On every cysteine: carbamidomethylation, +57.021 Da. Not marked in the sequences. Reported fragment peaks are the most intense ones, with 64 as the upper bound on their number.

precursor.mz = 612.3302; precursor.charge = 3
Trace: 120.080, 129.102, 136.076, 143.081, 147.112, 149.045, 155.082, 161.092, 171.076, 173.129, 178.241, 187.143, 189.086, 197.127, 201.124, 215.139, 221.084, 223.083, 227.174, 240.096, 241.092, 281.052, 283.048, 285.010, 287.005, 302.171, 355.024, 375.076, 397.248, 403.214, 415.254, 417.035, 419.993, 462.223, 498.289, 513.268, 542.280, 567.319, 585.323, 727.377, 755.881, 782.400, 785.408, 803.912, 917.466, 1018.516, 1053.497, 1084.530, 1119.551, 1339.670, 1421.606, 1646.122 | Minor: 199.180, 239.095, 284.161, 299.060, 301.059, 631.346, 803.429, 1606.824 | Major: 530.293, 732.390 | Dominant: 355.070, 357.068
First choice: STLTSLLTTNATTPTGQK (confidence 0.99)
PTMs: none; Formula: C77H135N21O30; Calculated monoisotopic mass: 1833.9684 Da; Explained intensity: 33%; Cleavages seen: 11 of 17; Precursor neutral mass: 1833.969 Da
Identified fragments:
y1-H2O 129.102
y1 147.112
a2 161.092
b2-H2O 171.076
b2 189.086
b3-H2O 284.161
b3 302.171
b4 403.214
internal LTSL 415.254
y5-NH3 513.268
y5 530.293
b6-H2O 585.323
y6 631.346
y7 732.390
y8-H2O 785.408
y8 803.429
y9 917.466
y10 1018.516
y11 1119.551

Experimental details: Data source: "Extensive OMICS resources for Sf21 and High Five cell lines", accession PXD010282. Species listed for the study: Spodoptera frugiperda and Trichoplusia ni. Recorded for this sample: strain: High Five; material: cells; extract: tryptic peptides, high pH reversed-phase prefractionated; method: MaxQuant Andromeda peak list, HCD FTMS. enzyme=trypsin. The software merged each recognised isotope cluster into one peak at charge 1.